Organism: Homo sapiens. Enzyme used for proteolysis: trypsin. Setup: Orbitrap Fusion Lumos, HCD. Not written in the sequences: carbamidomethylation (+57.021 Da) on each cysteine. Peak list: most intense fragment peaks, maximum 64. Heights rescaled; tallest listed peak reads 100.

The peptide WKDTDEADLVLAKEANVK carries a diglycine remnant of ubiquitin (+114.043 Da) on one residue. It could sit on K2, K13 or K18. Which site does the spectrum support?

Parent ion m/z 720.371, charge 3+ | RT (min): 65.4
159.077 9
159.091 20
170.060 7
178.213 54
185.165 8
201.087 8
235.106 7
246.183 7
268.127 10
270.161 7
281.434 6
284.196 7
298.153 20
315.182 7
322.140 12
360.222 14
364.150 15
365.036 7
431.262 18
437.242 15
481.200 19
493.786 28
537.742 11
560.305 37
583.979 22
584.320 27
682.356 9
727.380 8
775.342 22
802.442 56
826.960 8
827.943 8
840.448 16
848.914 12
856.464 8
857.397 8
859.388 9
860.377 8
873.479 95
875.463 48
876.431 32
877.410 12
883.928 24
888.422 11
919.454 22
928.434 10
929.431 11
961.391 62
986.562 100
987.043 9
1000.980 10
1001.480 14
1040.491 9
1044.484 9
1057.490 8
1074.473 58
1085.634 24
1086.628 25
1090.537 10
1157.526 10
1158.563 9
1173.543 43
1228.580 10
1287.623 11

Checked against y2 at 246.183, y4 at 431.262 and y5 at 560.305: K13 fits, no fit for K18. When tested against y7 at 873.479, b8 at 961.391 and y8 at 986.562, the placement at K13 holds and the placement at K2 does not. The modification is on K13: WKDTDEADLVLAK(+114.04)EANVK.

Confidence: 99%
Ions assigned:
y8 986.56
y7 873.48
b8 961.39
b9 1074.47
y6 802.44
b10 1173.54
y5 560.31
y8²⁺ 493.79
y9 M+1 1086.63
y9 1085.63
b2-NH3 298.15
Imm-W 159.09
b8²⁺ 481.20
y4 431.26
y7²⁺ 437.24
y3 360.22
b9²⁺ 537.74
internal EA 201.09
y2 246.18
internal VLA 284.20
b2 315.18